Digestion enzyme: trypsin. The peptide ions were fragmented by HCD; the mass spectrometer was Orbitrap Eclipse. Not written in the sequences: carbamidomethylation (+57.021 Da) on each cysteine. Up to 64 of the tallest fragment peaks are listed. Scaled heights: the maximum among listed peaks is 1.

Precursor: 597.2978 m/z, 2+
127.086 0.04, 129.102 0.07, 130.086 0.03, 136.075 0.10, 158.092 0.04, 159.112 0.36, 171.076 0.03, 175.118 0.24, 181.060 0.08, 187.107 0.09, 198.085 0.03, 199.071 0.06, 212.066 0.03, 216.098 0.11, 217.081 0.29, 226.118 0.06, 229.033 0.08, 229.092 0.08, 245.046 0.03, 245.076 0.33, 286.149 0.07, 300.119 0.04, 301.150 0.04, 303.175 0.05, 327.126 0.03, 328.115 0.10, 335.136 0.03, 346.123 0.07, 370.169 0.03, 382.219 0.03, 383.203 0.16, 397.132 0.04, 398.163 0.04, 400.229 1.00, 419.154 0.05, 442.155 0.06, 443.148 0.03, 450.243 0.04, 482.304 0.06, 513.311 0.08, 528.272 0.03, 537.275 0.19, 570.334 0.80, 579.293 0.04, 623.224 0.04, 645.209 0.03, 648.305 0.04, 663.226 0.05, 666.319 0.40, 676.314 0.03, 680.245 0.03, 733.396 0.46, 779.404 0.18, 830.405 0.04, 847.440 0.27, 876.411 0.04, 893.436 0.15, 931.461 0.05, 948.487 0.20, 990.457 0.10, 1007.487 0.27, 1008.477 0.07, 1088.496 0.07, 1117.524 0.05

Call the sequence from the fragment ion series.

The precursor sits at m/z 597.2978 with charge 2+, so the neutral mass is 1192.581 Da.

The y series goes from the C-terminus, and its starting value is water plus a proton (19.018):
y1 175.118: +156.100 = R
y2 303.175: +128.057 = Q
y3 450.243: +147.068 = F
y4 537.275: +87.032 = S
y5 666.319: +129.044 = E
y6 779.404: +113.085 = L/I
y7 893.436: +114.032 = N
y8 1007.487: +114.051 = N
Gap between the last y ion and the whole peptide (MH+): 186.10 = a gap, perhaps S + V

b-ion ladder, read starting at the N-terminus, from a single proton (1.007):
b2 187.107: +186.100 = a gap, perhaps S + V
b3 301.150: +114.043 = N
b5 528.272: +227.122 = a gap, perhaps A + R, or L/I + N, or Q + V

From these steps alone: [gap 186.100]NNLESFQR. Any L could be I.

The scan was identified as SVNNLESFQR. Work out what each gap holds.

- SV: calculated 186.100, observed 186.100
Total: 1192.584 Da calculated, 1192.581 Da from the precursor.

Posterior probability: 0.99
Assigned peaks:
m/z 666.319: y5+
m/z 159.112: a2+
m/z 1007.487: y8+
m/z 175.118: y1+
m/z 537.275: y4+
m/z 779.404: y6+
m/z 893.436: y7+
m/z 990.457: y8-NH3+
m/z 187.107: b2+
m/z 286.149: y2-NH3+
m/z 303.175: y2+
m/z 648.305: y5-H2O+
m/z 450.243: y3+
m/z 398.163: b4-NH3+
m/z 158.092: y1-NH3+
m/z 301.150: b3+
m/z 876.411: y7-NH3+
m/z 528.272: b5+